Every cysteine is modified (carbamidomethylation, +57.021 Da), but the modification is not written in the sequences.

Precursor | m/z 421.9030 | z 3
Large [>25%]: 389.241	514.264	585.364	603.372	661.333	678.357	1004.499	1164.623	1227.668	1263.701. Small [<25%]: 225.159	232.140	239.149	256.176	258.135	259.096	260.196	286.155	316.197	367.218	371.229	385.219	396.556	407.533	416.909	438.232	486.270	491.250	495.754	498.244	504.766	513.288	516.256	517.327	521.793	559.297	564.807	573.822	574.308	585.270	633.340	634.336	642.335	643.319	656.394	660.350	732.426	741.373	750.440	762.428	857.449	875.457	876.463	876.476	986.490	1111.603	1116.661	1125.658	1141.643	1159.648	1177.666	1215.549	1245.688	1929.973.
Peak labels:
239.149: b2-NH3+
256.176: b2+
260.196: y2+
371.229: y3-H2O+
385.219: b3+
389.241: y3+
438.232: b6++
486.270: a4+
491.250: internal EFK[+86.0368]
495.754: y7-H2O++
504.766: y7++
514.264: b4+
559.297: b8++
574.308: y8-NH3++
585.364: y4-H2O+
603.372: y4+
643.319: b5-H2O+
661.333: b5+
732.426: y5-H2O+
750.440: y5+
857.449: b6-H2O+
875.457: b6+
876.463: b6+ isotope
986.490: b7-H2O+
1004.499: b7+
1164.623: y8+
1263.701: parent+
Peptide matches:
* VREEFK[+86.0368]ELK | 90%
Modified residues: hydroxyisobutyrylation on K6
Chemical formula: C57H94N14O18
Precursor error: +0.1 ppm
Share of listed intensity explained: 63%
Bond coverage: 8 of 8
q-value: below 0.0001
Protein match: Prelamin-A/C (Lmna, P48678)
Protein positions: 109-117
Protein's organism: Mus musculus

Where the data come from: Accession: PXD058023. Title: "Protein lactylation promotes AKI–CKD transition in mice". organism=Mus musculus. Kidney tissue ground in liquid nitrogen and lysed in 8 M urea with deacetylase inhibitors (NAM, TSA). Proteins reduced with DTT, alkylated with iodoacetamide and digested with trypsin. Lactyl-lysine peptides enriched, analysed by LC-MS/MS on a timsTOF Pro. The peptides come from proteins digested with trypsin. Recorded on timsTOF Pro. These are deconvoluted peaks, so an ion of higher charge, the precursor included, can appear at its 1+ m/z.